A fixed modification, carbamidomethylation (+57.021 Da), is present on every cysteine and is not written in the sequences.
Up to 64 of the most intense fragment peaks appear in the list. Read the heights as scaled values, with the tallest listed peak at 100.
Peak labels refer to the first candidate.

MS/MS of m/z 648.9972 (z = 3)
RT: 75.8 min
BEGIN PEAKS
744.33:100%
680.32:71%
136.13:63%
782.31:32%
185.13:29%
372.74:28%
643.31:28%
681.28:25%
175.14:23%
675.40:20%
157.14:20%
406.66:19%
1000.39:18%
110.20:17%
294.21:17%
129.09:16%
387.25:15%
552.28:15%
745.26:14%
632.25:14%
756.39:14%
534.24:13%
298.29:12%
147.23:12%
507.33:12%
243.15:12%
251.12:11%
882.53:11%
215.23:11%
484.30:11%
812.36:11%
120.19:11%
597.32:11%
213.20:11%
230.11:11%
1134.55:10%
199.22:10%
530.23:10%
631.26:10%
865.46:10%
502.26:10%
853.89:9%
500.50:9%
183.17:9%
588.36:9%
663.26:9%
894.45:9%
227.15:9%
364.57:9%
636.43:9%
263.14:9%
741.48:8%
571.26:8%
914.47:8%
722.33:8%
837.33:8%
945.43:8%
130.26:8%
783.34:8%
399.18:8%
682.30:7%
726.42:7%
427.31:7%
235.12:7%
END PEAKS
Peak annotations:
m/z 175.14: y1 +R
m/z 387.25: y3 +PD
m/z 534.24: y4 +M(+15.99)
m/z 744.33: y6 +PL
m/z 372.74: y6^2
m/z 914.47: y8 +AV
m/z 185.13: b2 +AL
m/z 298.29: b3 +I
m/z 427.31: b4 +E
m/z 484.30: b5 +G
m/z 597.32: b6 +I
m/z 507.33: b10-H2O^2
m/z 157.14: a2 or y1-H2O
m/z 643.31: prec-H2O^3
m/z 745.26: y6+i
Leading candidate: ALIEGIEASM(+15.99)AVPLM(+15.99)PDR (prob. 99%)
Modified residues: oxidation on M10 and oxidation on M15
Formula: C83H141N21O28S2
Calculated mass: 1943.9696 Da
Backbone bonds with an ion: 10 of 17
Observed mass: 1943.970 Da
Order not fixed by the main ion series: A1-L2, E7-M10, A11-V12, P13-L14, P16-D17

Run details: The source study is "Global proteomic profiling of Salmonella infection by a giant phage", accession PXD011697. The sample was obtained from Salmonella phage SPN3US. Experimental condition: material: cells; medium: M9CA medium with glucose. The proteins were cleaved with trypsin. The instrument was Orbitrap Fusion Lumos. MS2 resolution: low (0.5 m/z tolerance).